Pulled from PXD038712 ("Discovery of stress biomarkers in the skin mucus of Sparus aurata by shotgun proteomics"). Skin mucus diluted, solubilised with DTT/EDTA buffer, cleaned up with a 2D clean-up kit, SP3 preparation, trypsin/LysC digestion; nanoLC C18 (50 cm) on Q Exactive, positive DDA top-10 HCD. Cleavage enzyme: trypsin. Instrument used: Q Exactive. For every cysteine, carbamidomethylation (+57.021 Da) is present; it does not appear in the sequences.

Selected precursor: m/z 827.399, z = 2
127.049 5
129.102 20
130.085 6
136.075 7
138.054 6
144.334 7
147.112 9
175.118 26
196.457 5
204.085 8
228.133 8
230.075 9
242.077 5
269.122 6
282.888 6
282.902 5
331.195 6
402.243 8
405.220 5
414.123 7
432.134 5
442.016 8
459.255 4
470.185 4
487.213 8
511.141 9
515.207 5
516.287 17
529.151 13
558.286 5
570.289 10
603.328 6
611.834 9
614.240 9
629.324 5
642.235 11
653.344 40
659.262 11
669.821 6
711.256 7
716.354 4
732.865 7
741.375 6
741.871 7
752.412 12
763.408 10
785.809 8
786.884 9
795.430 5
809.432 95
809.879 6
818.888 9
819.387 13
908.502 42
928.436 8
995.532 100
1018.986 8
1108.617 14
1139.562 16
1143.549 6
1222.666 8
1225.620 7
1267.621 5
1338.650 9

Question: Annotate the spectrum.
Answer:
175.118,y1
402.243,y3
516.287,y4
653.344,y5
752.412,y6
809.432,y7
908.502,y8
995.532,y9
1108.617,y10
1222.666,y11
611.834,y11 2+
741.375,y14 2+
230.075,b3
432.134,b5
659.262,b7
732.865,y14-NH3 2+
414.123,b5-H2O
529.151,b6-NH3
642.235,b7-NH3
818.888,prec-NH3 2+
228.133,int. NL
741.871,y14 2+ isotope
819.387,prec-NH3 2+ isotope

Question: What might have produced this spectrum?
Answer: GDGSDNLSVGVHNNIR
ID confidence: 99%